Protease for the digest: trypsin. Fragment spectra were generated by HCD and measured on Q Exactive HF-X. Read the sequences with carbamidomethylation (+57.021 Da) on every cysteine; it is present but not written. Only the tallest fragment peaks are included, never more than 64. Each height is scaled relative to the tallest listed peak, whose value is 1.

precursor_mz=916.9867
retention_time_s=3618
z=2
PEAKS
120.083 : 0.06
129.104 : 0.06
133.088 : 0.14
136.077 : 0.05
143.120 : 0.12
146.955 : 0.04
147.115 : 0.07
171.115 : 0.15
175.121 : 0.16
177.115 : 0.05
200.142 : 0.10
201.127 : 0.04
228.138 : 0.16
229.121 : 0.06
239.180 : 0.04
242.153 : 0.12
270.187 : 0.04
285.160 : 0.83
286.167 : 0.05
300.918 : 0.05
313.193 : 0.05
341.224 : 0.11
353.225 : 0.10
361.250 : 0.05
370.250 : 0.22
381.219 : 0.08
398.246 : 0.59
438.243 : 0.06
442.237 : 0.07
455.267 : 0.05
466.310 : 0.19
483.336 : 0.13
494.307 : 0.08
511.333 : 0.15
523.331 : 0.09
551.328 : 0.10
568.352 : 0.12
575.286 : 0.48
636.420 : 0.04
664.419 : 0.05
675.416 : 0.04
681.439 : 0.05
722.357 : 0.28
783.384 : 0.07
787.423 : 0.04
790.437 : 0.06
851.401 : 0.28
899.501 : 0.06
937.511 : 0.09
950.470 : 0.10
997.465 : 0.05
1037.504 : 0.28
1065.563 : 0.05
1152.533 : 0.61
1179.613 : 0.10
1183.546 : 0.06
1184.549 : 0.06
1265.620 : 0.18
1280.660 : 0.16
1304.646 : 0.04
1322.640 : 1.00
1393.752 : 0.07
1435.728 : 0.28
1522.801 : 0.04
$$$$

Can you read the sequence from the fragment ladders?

Charge 2+ and m/z 916.9867 put the neutral mass of the precursor at 1831.959 Da.

y series, C-terminal end first, starting from the mass of water plus a proton (19.018):
y1 175.121: +156.103 = R
y? 575.286: +400.165 = a gap, not read here
y? 722.357: +147.071 = F
y? 851.401: +129.044 = E
y? 950.470: +99.069 = V
y? 1037.504: +87.034 = S
y? 1152.533: +115.029 = D
y? 1265.620: +113.087 = L/I
y? 1322.640: +57.020 = G
y? 1435.728: +113.088 = L/I
MH+ exceeds the last y ion by 397.24, corresponding to a gap, not read here

b series, N-terminal end first, starting from the mass of a proton (1.007):
b2 171.115: +170.108 = a gap that could be A + V, or G + L/I
b3 285.160: +114.045 = N
b4 398.246: +113.086 = L/I
b5 511.333: +113.087 = L/I
b6 568.352: +57.019 = G
b7 681.439: +113.087 = L/I

These steps get as far as [170.108]NLLGLDSVEF[400.165]R, leaving the gaps open. L stands for leucine or isoleucine, which have the same mass.

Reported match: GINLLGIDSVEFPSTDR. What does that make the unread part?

170.108 = GI (calculated 170.106)
400.165 = PSTD (calculated 400.159)
The whole peptide comes to 1831.932 Da, against 1831.959 measured.

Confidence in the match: near certain, 99%
Explained peaks:
120.083	F immonium
143.120	a2
171.115	b2
175.121	y1
200.142	internal IN-28
201.127	internal ID-28
228.138	internal IN
229.121	internal ID
285.160	b3
341.224	internal INL
370.250	a4
381.219	b4-17
398.246	b4
483.336	a5
494.307	b5-17
511.333	b5
551.328	b6-17
568.352	b6
575.286	y5
681.439	b7
722.357	y6
851.401	y7
950.470	y8
1037.504	y9
1152.533	y10
1265.620	y11
1322.640	y12
1435.728	y13